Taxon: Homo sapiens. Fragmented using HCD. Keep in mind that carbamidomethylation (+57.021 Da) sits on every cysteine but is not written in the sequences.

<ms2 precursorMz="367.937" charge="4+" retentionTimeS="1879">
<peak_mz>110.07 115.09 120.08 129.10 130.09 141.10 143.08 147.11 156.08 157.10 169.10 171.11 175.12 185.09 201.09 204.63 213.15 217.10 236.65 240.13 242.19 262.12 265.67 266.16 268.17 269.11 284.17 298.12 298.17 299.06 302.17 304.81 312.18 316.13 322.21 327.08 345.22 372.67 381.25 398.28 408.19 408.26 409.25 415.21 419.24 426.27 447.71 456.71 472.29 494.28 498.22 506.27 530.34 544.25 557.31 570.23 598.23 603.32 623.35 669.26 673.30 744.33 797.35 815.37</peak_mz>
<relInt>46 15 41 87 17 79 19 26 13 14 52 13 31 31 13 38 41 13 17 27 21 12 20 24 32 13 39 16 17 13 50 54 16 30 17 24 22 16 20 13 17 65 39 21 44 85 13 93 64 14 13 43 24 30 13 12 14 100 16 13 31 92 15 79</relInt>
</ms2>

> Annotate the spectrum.
y8++ 456.71, y6+ 744.33, y1-H2O+ 129.10, b4+ 426.27, int(PA-CO) 141.10, y7+ 815.37, b4-H2O+ 408.26, y8+++ 304.81, int(PA) 169.10, imm(H) 110.07, y2+ 284.17, b4-NH3+ 409.25, b4-H2O++ 204.63, y5+ 673.30, int(PS) 185.09, y4+ 544.25, int(PSM) 316.13, int(PAA) 240.13, y1+ 147.11, y2-H2O+ 266.16, b2+ 242.19, y3+ 415.21, int(AA) 143.08, b3-NH3+ 322.21, y1-NH3+ 130.09, y7++ 408.19, int(LPS) 298.17, int(PSM-H2O) 298.12, y6++ 372.67, y7-H2O+ 797.35, int(AA-CO) 115.09, int(PS-CO) 157.10, int(MH) 269.11, int(AE) 201.09, b5+ 557.31, int(PAAEE) 498.22, a4+ 398.28, y8-H2O++ 447.71

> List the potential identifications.
KLPSMPAAEEMHK
Assignment confidence: 0.99